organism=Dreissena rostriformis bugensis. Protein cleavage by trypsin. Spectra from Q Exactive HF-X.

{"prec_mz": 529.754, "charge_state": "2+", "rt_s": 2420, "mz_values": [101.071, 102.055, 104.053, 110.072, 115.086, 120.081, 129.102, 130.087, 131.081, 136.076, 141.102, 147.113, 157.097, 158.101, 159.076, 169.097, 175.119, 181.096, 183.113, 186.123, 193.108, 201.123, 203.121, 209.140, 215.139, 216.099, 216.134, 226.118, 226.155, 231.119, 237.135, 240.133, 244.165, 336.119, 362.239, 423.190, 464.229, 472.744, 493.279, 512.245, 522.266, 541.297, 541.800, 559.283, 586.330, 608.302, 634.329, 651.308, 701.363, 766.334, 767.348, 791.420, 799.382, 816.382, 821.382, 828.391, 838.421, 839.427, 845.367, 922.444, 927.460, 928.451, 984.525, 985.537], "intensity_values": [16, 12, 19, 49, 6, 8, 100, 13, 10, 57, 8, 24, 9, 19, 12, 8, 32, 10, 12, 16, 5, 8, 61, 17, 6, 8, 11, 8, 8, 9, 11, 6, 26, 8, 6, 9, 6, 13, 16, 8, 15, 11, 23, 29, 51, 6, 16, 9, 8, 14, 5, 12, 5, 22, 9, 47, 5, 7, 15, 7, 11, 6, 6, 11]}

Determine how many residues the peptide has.
Peptide length = 9 residues.

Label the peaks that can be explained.
M immonium (104.053); y1-H2O (129.102); y1-NH3 (130.087); Y immonium (136.076); y1 (147.113); a2 (203.121); b2 (231.119); internal GYD (336.119); y3 (362.239); y8²⁺ (464.229); y4 (493.279); y5 (608.302); y7 (828.391); y8 (927.460)

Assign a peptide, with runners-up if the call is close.
MVGYDMSKK
Estimated confidence: 0.99
Not ruled out: n/a

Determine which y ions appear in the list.
y1, y3, y4, y5, y7 and y8.

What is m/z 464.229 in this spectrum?
Peak at m/z 464.229, assigned y8²⁺: the last 8 residues (VGYDMSKK), charge 2+.